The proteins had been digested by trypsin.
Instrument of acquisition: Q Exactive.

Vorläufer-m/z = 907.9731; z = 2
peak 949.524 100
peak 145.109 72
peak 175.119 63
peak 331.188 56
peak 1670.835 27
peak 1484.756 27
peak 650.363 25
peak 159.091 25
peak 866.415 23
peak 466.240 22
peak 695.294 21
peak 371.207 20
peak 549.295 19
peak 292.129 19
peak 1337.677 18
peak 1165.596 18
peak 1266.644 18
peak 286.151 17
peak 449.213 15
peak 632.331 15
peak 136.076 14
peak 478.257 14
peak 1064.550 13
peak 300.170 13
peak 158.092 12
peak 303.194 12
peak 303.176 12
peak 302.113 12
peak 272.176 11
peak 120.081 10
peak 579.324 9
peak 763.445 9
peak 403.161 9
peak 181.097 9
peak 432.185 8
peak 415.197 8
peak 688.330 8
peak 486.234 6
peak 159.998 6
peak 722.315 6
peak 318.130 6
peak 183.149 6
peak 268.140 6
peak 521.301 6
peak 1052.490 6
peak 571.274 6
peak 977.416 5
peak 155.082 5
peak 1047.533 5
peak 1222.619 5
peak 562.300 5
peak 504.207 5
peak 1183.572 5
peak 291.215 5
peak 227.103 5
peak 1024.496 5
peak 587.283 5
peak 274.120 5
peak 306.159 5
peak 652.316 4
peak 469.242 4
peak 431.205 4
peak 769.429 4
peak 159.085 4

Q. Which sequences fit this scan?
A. (itraq4)-WFATTDWIAIYQR
Est. probability: 99%
Could also be: -

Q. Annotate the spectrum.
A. 949.524 y7, 145.109 tag ion, 175.119 y1, 331.188 b1, 1484.756 y12, 650.363 y5, 159.091 immonium W, 866.415 b6, 466.240 y3, 371.207 internal WIA, 549.295 b3, 292.129 internal YQ, 1337.677 y11, 1266.644 y10, 286.151 y2-NH3, 449.213 y3-NH3, 632.331 b4-H2O, 136.076 immonium Y, 478.257 b2, 1064.550 y8, 300.170 internal WI, 158.092 y1-NH3, 303.194 a1, 303.176 y2, 302.113 internal DW, 272.176 internal WI-CO, 120.081 immonium F, 579.324 y4, 763.445 y6, 403.161 internal TDW, 415.197 internal DWI, 486.234 internal DWIA, 318.130 internal TTD, 521.301 a3, 1052.490 b7, 1047.533 y8-NH3, 562.300 y4-NH3, 504.207 internal TTDW, 1024.496 a7, 274.120 internal DW-CO